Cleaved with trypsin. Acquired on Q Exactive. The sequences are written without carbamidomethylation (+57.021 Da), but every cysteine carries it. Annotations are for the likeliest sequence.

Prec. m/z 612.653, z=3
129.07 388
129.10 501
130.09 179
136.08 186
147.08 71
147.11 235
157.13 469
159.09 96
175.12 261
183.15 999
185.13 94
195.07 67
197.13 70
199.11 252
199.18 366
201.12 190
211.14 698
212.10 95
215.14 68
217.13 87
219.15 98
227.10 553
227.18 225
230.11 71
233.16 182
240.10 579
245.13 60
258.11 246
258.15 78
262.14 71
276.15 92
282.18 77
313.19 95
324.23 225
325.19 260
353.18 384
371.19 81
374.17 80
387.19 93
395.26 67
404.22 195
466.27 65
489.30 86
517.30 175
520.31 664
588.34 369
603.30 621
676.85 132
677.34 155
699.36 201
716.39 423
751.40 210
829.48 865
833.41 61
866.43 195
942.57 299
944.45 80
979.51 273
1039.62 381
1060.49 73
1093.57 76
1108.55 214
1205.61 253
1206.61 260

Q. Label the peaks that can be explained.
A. y1 +K 147.11; y2 +D 262.14; y4 +KV 489.30; y6 +FD 751.40; y7 +D 866.43; y8 +I 979.51; y9 +E 1108.55; y10 +P 1205.61; y10^2 603.30; b2 +EQ 258.11; b3 +I 371.19; y1-H2O 129.10; y1-NH3 130.09; b2-H2O 240.10; b3-H2O 353.18; b4-H2O 466.27; a2 230.11; int. FPE 374.17; y10 M+1 1206.61

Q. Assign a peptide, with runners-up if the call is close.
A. EQIIFPEIDFDKVDK, 99%
Probable co-eluting peptide: ALPLLQALQEK, charge 2, m/z 612.37; its peaks: b2 185.13; y2 276.15; b3 282.18; b4 395.26; y3 404.22; y4 517.30; y5 588.34; y6 716.39; y7 829.48; y9 1039.62